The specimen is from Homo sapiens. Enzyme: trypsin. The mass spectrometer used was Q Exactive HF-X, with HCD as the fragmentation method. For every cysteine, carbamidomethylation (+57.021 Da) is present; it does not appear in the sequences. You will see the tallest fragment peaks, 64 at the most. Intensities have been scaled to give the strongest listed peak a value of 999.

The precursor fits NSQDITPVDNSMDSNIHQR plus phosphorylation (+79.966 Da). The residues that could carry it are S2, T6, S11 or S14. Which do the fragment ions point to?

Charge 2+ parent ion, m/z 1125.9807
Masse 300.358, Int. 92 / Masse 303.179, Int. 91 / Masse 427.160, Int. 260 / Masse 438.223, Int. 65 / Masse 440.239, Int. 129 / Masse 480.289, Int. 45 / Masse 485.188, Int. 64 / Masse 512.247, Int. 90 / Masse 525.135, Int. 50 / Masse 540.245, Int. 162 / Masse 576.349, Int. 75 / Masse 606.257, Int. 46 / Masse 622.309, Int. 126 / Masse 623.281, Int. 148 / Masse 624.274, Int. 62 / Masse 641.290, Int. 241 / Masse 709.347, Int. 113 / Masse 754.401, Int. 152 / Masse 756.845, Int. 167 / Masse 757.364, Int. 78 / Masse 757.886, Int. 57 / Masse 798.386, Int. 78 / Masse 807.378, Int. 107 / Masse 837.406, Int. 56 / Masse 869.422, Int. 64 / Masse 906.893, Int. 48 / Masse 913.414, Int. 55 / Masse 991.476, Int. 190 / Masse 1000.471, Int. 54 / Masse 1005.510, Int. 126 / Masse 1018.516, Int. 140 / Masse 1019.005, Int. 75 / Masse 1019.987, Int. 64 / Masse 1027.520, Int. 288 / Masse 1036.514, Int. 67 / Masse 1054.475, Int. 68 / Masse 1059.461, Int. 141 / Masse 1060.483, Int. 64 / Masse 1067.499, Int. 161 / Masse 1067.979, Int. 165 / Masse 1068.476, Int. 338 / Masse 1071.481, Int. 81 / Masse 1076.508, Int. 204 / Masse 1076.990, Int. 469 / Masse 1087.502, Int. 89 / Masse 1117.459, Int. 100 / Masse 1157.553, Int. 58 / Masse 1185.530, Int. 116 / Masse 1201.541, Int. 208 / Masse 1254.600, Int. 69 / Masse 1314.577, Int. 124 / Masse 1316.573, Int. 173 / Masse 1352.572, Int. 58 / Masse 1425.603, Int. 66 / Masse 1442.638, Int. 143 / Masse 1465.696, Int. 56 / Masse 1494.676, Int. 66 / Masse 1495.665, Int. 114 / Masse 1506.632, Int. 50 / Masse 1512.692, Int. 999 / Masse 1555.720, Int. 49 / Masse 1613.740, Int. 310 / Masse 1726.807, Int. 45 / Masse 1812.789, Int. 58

NS[Phospho]QDITPVDNSMDSNIHQR, with S2 as the site. b4 at 525.135, y14²⁺ at 807.378 and y14 at 1613.740 can be matched with the modification on S2, but not with it on T6. y10 at 1201.541, y13 at 1512.692 and y14 at 1613.740 can be matched with the modification on S2, but not with it on S11. y10 at 1201.541, y13 at 1512.692 and y14 at 1613.740: consistent with S2, not with S14.

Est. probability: 0.99
Peak identities:
y2 303.18
b4-H3PO4 427.16
y3 440.24
b4 525.14
b5-H3PO4 540.25
b6-H3PO4 641.29
y6 754.40
y13²⁺ 756.85
y14²⁺ 807.38
b8-H3PO4 837.41
y7 869.42
y8 1000.47
precursor-H3PO4²⁺ 1076.99
y9 1087.50
precursor-NH3²⁺ 1117.46
y10 1201.54
y11 1316.57
y13-H2O 1494.68
y13-NH3 1495.67
y13 1512.69
y14 1613.74
y15 1726.81